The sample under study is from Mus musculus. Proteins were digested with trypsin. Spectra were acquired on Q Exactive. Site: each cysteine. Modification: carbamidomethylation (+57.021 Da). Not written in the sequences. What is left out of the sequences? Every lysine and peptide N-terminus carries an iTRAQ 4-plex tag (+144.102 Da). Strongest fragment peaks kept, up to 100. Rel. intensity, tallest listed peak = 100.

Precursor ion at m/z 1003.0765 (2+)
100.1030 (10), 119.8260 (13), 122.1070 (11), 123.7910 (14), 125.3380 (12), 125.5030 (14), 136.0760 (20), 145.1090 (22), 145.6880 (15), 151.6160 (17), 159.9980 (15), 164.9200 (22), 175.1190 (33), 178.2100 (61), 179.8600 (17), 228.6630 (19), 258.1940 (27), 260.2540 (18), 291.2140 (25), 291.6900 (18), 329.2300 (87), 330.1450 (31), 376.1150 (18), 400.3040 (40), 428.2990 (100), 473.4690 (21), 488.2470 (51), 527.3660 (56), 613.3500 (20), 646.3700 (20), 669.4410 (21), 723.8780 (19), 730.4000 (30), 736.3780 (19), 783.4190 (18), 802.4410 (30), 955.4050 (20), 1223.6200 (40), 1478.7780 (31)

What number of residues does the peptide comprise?
Length: 18 residues.

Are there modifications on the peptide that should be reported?
No, nothing to report.

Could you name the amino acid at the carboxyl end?
Arginine (R)

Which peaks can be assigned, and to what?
[(175.12, "y1"), (488.25, "y4"), (1223.62, "y11"), (1478.78, "y14"), (258.19, "b1"), (329.23, "b2"), (428.30, "b3"), (527.37, "b4"), (669.44, "b6"), (646.37, "b12(2+)"), (400.30, "a3"), (145.11, "tag ion")]

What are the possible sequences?
LAVVAALGPMSHLLPSER, 99%

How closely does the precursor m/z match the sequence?
The m/z calculates to 1003.0729, so the error is +3.6 ppm.

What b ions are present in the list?
b1, b2, b3, b4, b6 and b12.

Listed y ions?
y1, y4, y11 and y14.